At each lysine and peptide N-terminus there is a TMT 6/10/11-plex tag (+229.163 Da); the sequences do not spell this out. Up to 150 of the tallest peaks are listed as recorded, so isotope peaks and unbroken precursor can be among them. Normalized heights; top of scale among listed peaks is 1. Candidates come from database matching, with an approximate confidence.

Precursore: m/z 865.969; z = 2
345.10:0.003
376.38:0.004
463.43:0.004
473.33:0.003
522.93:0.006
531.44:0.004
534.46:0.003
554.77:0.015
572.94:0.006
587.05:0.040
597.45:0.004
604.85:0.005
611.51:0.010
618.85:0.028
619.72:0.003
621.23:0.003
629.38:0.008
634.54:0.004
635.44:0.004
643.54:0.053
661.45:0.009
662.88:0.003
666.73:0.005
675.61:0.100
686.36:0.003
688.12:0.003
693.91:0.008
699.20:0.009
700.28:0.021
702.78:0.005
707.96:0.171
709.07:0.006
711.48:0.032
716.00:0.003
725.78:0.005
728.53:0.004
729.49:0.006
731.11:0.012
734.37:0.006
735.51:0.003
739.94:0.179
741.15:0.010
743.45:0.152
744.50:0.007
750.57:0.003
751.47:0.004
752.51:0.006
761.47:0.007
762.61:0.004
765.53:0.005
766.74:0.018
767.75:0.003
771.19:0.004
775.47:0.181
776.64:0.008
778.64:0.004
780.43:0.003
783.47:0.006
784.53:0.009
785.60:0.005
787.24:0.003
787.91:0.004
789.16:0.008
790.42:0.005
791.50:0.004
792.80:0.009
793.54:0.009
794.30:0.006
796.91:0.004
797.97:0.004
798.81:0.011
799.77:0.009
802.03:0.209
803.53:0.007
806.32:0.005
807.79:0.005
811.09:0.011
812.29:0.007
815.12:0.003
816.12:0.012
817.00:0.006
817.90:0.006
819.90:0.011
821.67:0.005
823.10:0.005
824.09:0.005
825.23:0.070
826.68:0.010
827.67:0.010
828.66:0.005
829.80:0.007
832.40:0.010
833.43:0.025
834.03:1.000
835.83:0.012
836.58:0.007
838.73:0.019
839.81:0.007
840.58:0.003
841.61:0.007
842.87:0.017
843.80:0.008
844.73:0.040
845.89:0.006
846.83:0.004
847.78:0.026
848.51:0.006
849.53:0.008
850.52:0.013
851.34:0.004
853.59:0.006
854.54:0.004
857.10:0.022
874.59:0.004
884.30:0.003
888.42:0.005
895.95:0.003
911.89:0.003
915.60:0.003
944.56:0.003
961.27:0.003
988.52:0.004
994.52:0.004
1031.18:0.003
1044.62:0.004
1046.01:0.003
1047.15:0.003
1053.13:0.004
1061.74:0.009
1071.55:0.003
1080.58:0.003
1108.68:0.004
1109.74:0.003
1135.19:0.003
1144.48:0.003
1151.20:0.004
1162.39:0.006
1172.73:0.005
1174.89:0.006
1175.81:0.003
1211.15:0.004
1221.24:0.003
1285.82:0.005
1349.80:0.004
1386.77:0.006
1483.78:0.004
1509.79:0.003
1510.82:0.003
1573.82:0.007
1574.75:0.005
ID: KLM[+15.9949]M[+15.9949]NQLEAY
Confidence: secure
Next best: none in contention
PTMs: oxidation on M3 and oxidation on M4
Explained intensity: 18%
Cleavages seen: 6 of 9
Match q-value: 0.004
Taxon: Homo sapiens
Measured neutral mass: 1729.923 Da
Peak annotations: 587.05: b1 | 700.28: b2 | 618.85: b6^2 | 675.61: b7^2 | 739.94: b8^2 | 775.47: b9^2

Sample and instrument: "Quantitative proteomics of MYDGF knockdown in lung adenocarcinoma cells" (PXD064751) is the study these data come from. The sample is from Homo sapiens. Proteins were proteolysed with trypsin. The instrument was Orbitrap Fusion Lumos, and the fragmentation method was CID. Fragment m/z values are accurate only to about 0.5.